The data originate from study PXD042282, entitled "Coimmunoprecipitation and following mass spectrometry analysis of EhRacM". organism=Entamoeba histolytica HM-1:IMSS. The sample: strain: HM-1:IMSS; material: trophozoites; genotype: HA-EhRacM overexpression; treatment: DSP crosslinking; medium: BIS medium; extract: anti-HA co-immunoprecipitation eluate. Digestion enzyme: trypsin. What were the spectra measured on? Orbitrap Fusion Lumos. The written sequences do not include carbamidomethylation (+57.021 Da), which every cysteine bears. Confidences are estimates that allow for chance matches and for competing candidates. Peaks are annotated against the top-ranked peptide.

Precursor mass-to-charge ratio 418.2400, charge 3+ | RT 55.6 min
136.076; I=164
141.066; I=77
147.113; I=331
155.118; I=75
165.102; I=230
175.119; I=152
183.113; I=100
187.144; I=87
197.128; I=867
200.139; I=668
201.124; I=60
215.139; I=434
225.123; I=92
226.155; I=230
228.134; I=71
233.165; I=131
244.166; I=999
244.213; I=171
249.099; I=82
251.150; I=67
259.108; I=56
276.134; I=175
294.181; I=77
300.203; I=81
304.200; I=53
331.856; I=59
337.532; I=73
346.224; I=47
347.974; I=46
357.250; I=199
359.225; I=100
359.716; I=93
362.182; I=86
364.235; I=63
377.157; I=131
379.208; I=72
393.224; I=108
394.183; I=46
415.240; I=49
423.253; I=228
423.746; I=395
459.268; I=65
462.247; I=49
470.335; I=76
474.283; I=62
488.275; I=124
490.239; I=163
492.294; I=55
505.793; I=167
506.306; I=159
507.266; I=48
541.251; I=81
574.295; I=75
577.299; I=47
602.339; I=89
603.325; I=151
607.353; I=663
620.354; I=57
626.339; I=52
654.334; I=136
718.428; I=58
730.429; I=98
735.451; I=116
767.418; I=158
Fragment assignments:
m/z 147.113: y1 +K
m/z 244.166: y2 +P
m/z 357.250: y3 +L
m/z 470.335: y4 +L
m/z 304.200: y5²⁺ +H
m/z 735.451: y6 +Q
m/z 505.793: y8²⁺ +FQ
m/z 337.532: y8³⁺
m/z 226.155: y2-H2O
m/z 718.428: y6-NH3
m/z 359.716: y6-NH3²⁺
m/z 423.746: y7-NH3²⁺
m/z 225.123: b2-H2O
m/z 215.139: a2
m/z 364.235: int(HLL)
m/z 379.208: int(QHL)
m/z 394.183: int(QQH)
m/z 492.294: int(QHLL)
m/z 507.266: int(QQHL)
m/z 541.251: int(FQQH)
Putative IDs:
- ELFQQHLLPK (prob. 99%)
Mods: none
Calculated monoisotopic mass: 1251.6976 Da
Error: +0.5 ppm
Explained intensity: 37%
Cleavages seen: 7 of 9
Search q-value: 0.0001
From protein: Ccaat-box-binding transcription factor, putative (EHI_132370, C4M8Q0)
Order taken from the database: E1-L2, F3-Q4